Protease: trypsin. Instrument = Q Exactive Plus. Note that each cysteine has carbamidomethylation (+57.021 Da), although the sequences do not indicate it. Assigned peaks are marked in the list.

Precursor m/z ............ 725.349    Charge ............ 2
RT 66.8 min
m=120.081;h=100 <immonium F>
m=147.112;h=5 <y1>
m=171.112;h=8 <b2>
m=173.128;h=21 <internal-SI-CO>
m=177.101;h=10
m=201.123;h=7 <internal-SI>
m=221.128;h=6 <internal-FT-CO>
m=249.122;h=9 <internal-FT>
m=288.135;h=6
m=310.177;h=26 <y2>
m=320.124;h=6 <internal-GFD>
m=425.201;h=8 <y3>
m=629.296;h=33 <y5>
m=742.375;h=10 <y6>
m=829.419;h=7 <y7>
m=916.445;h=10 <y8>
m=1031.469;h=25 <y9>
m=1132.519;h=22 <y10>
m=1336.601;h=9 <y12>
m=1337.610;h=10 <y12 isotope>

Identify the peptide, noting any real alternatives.
* IGFTDSSIGFDYK (confident)